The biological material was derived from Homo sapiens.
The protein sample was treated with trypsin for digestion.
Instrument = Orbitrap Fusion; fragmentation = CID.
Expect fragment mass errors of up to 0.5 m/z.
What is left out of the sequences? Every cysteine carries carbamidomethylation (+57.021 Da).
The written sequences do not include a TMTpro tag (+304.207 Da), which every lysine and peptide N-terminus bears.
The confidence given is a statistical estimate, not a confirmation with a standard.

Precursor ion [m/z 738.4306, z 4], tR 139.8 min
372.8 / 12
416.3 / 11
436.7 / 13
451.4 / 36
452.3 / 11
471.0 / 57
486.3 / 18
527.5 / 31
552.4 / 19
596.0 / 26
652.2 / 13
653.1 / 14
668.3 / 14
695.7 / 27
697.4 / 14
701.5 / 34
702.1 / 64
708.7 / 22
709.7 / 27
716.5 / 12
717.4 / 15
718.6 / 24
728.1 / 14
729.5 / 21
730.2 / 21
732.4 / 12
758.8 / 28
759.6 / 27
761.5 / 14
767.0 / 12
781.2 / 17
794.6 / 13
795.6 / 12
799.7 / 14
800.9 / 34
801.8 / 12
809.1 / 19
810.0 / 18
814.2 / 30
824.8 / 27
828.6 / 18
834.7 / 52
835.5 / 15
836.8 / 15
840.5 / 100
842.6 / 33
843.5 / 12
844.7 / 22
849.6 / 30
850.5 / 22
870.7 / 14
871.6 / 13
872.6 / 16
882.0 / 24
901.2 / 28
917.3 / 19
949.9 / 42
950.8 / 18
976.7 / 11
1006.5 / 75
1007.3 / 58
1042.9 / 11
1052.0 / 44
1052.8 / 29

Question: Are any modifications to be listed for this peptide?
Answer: The answer is no.

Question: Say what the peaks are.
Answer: y1 at 451.4, y2 at 552.4, y5++ at 471.0, y6++ at 527.5, y7++ at 596.0, y11++ at 809.1, y12++ at 844.7, y16++ at 1052.0, y16+++ at 701.5, b6 at 849.6, b12++ at 718.6, b14++ at 824.8, b16++ at 949.9, b17++ at 1006.5, y3-H2O at 697.4, b5-H2O at 732.4, y1 iso1 at 452.3

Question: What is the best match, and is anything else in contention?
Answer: VTTGSVPVSMATVIIHIPQYTK (99%)

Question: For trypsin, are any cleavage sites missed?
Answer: No.

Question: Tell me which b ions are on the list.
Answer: b6, b12, b14, b16 and b17.